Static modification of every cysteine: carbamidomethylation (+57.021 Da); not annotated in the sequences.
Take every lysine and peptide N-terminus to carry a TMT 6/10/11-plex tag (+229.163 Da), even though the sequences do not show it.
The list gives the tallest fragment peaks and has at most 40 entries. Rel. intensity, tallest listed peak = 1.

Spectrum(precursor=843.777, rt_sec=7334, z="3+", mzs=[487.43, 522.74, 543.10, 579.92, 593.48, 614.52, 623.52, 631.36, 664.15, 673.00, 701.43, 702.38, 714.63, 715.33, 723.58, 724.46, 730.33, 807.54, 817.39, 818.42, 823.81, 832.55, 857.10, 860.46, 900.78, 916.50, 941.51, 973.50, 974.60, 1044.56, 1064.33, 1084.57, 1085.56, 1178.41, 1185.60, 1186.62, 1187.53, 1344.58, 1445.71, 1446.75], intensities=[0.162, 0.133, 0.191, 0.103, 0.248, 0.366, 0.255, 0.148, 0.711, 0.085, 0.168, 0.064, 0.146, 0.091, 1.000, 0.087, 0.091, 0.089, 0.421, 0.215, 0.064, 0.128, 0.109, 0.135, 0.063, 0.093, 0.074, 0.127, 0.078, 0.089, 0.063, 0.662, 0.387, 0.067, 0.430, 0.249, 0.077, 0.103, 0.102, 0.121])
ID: AEMIDALANSVTPAVSVNNEVR
Confidence: 0.90
Calculated mass: 2528.3107 Da
Intensity explained: 82%
Backbone bonds with an ion: 13 of 21
Protein: Transcription initiation factor TFIID subunit 2 (TAF2, Q6P1X5)
Order not shown by the fragments: A1-A6, P13-A14, E20-V21
Fragment ions:
ion	m/z
b7++	487.43
b8++	522.74
b9++	579.92
y11++	593.48
b10++	623.52
y5	631.36
b11-H2O++	664.15
b11++	673.00
b12-H2O++	714.63
b12++	723.58
y6	730.33
b14++	807.54
y7	817.39
y7 iso1	818.42
b15++	857.10
b6	860.46
b16++	900.78
y8	916.50
b7	973.50
b7 iso1	974.60
b8	1044.56
b19++	1064.33
y10	1084.57
y10 iso1	1085.56
b21++	1178.41
y11	1185.60
y11 iso1	1186.62
b11	1344.58
b12	1445.71

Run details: The sample material stems from Homo sapiens. Conditions of this sample: fraction: 18. Proteins were subjected to digestion with trypsin. Acquired on Orbitrap Fusion Lumos with CID. MS2 resolution: low (0.5 m/z tolerance).